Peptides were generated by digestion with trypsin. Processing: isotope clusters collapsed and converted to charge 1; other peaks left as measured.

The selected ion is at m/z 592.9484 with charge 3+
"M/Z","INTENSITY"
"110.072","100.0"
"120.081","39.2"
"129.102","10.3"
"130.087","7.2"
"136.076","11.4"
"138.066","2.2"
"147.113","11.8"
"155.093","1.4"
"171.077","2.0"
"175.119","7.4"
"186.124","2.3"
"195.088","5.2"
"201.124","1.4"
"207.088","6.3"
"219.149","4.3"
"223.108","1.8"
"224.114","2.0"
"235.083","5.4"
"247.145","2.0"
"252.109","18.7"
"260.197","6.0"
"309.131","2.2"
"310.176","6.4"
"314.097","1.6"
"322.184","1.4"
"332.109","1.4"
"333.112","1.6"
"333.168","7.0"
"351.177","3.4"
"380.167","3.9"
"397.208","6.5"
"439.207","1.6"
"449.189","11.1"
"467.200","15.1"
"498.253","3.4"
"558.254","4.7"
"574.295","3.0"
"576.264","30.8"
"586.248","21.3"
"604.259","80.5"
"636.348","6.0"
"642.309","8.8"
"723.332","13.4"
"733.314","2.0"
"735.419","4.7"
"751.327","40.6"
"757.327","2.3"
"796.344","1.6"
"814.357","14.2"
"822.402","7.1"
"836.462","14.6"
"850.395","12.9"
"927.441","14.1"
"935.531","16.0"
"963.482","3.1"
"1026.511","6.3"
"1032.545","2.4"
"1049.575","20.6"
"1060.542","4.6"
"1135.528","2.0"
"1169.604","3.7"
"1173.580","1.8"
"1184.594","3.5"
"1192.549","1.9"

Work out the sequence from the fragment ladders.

Given a precursor m/z of 592.9484 and a charge of 3+, the neutral mass equals 1775.823 Da.

For the y series, read from the C-terminus and start from water plus a proton (19.018):
y1 147.113: +128.095 = K
y2 310.176: +163.063 = Y
y3 397.208: +87.032 = S
y4 498.253: +101.045 = T
y6 642.309: +144.056 = maybe G + S; order not shown
y8 814.357: +172.048 = maybe D + G; order not shown
y9 927.441: +113.084 = L/I
y10 1026.511: +99.070 = V
y11 1173.580: +147.069 = F
From the final y ion to the full peptide (MH+): 603.25 = a stretch that the mass alone does not identify

Beginning at a proton (1.007), read the b ions from the N-terminus:
b2 195.088: +194.081 = maybe G + H; order not shown
b3 309.131: +114.043 = N
b4 380.167: +71.036 = A
b5 467.200: +87.033 = S
b6 604.259: +137.059 = H
b7 751.327: +147.068 = F
b8 850.395: +99.068 = V
b9 963.482: +113.087 = L/I
b11 1135.528: +172.046 = maybe D + G; order not shown
b12 1192.549: +57.021 = G

Given the precursor mass, the b ion at 1192.549 and the y ion at 498.253 break bonds that are 87.04 apart: S

Together the steps give [194.081 Da]NASHFVL[172.046 Da]GSTSYK, with each open stretch written as its mass. L stands for leucine or isoleucine, which have the same mass.

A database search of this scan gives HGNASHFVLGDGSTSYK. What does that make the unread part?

HG accounts for the 194.081 gap (calc. 194.080).
GD accounts for the 172.046 gap (calc. 172.048).
Whole peptide: calculated 1775.823 Da, measured 1775.823.

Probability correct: 99%
Peak assignments: 147.113 is y1 | 310.176 is y2 | 397.208 is y3 | 498.253 is y4 | 642.309 is y6 | 814.357 is y8 | 927.441 is y9 | 1026.511 is y10 | 1173.580 is y11 | 195.088 is b2 | 309.131 is b3 | 380.167 is b4 | 467.200 is b5 | 604.259 is b6 | 751.327 is b7 | 850.395 is b8 | 963.482 is b9 | 1135.528 is b11 | 1192.549 is b12 | 129.102 is y1-18 | 130.087 is y1-17 | 796.344 is y8-18 | 449.189 is b5-18 | 586.248 is b6-18 | 733.314 is b7-18 | 439.207 is a5 | 576.264 is a6 | 723.332 is a7 | 822.402 is a8 | 219.149 is internal FV-28 | 247.145 is internal FV | 110.072 is imm H | 120.081 is imm F | 136.076 is imm Y